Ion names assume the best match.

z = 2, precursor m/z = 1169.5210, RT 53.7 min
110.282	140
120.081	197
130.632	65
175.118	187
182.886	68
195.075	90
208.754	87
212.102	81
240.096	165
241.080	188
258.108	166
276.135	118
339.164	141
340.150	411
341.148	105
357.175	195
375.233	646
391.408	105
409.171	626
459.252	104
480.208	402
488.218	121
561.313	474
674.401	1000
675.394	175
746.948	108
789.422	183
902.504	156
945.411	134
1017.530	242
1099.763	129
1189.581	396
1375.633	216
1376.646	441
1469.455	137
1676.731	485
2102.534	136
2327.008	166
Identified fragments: 175.118 = y1 +R; 375.233 = y3 +TV; 561.313 = y4 +W; 674.401 = y5 +L; 789.422 = y6 +D; 902.504 = y7 +L; 1017.530 = y8 +D; 1189.581 = y10 +GD; 1375.633 = y12 +GE; 1676.731 = y15 +GED; 258.108 = b2 +QE; 357.175 = b3 +V; 240.096 = b2-H2O; 241.080 = b2-NH3; 339.164 = b3-H2O; 340.150 = b3-NH3; 276.135 = AFG internal; 120.081 = imm F
Candidate: QEVSAFGEDGEGDDLDLWTVR (99%)
Formula: C100H148N26O39
Matched intensity: 62%
Bonds covered: 12 of 20
Protein match: Stromal cell-derived factor 2-like protein 1 (SDF2L1, Q9HCN8)
Measured neutral mass: 2337.027 Da
Stretches of unproven order: Q1-E2, S4-F6, G7-D9, G10-E11, G12-D13, T19-V20

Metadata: Taxonomy: Homo sapiens. The fragments were produced by HCD.